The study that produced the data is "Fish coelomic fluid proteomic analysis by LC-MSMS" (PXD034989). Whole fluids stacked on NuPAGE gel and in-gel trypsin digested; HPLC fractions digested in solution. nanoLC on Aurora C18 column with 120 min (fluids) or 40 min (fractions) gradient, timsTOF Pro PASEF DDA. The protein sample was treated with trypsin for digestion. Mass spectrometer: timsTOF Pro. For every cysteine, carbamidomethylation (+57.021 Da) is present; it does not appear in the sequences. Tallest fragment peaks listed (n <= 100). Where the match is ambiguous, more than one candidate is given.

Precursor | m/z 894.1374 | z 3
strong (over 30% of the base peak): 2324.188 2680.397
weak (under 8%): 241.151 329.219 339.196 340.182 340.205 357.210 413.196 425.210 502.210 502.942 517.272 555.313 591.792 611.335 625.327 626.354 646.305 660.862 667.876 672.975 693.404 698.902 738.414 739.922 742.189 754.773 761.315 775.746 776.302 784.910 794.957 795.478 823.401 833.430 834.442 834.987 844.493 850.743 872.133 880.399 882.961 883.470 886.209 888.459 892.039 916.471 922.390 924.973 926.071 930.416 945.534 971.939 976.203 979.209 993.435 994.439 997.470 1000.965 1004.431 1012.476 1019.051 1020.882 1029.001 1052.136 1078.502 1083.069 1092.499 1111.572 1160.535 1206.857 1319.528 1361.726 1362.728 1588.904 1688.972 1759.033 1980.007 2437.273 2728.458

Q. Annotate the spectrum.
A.
y5 517.272
y6 +E 646.305
y8 +EM(+15.99) 922.390
y9 +A 993.435
y10 +V 1092.499
y14++ 784.910
y15++ +P 833.430
y16++ +V 882.961
y21 2324.188
y22 +L 2437.273
b3 +DKL 357.210
b5 +PT 555.313
b8 +FVD 916.471
b11++ +VPH 625.327
b12 +L 1362.728
b13++ +L 738.414
b14 +L 1588.904
b14++ 794.957
b15++ +V 844.493
b16 +A 1759.033
b3-NH3 340.182
a3 329.219
precursor-NH3+++ 888.459
precursor 2680.397
y16++ iso1 883.470
y9 iso1 994.439

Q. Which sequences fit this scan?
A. DKLPTFVDVPHLLLVAEM(+15.99)EGVEGR
Probability: 0.99

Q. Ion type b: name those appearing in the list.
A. b3, b5, b8, b11, b12, b13, b14, b15 and b16.

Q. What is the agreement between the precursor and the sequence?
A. m/z calculated: 894.1387. Resulting error: -1.4 ppm.

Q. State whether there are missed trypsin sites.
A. 1 in total, after K2.